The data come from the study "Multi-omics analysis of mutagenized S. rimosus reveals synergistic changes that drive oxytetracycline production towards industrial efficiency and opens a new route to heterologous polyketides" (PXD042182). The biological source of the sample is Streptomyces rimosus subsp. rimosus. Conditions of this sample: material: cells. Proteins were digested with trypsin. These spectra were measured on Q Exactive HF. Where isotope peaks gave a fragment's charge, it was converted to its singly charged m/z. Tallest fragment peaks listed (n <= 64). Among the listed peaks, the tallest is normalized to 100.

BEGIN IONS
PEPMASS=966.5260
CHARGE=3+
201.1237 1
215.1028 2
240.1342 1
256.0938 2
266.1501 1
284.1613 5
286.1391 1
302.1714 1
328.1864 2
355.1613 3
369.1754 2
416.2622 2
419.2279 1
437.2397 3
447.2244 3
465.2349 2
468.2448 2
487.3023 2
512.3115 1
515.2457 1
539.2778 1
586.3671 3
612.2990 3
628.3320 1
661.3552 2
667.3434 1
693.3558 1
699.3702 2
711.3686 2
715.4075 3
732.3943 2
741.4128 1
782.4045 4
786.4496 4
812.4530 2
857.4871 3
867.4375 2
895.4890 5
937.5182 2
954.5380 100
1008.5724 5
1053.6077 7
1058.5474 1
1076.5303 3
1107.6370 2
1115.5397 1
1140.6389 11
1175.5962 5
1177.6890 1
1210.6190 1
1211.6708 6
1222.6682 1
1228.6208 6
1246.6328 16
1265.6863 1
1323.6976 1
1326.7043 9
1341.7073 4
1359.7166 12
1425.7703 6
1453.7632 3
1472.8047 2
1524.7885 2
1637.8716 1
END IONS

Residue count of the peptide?
29 amino acid residues.

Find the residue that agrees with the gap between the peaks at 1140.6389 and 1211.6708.
A difference of 71.0319 is observed; it matches alanine (A), residue mass 71.0371.

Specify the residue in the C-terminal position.
R = arginine.

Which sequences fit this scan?
- ISTYPVATQDVALIVDASVPAAEVAGALR (prob. 0.99)

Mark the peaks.
  954.5380 y10
  1246.6328 b12
  1359.7166 b13
  1140.6389 y12
  1326.7043 y14
  1053.6077 y11
  1425.7703 y15
  1228.6208 b12-H2O
  1211.6708 y13
  284.1613 b3-H2O
  1175.5962 b11
  1341.7073 b13-H2O
  786.4496 y8
  857.4871 y9
  447.2244 b4-H2O
  715.4075 y7
  586.3671 y6
  1076.5303 b10
  612.2990 int(PVATQD)
  437.2397 a4
  328.1864 int(IVD)
  465.2349 b4
  369.1754 int(PAAE)
  487.3023 y5
  732.3943 b7
  1472.8047 b14
  661.3552 b6
  937.5182 y10-NH3
  416.2622 y4
  468.2448 int(PAAEV)
  215.1028 int(DV)
  240.1342 int(PAA)
  302.1714 b3
  201.1237 b2
  286.1391 int(DVA)

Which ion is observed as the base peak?
Assignment for m/z 954.5380: y10, i.e. the last 10 residues (PAAEVAGALR), charge 1+.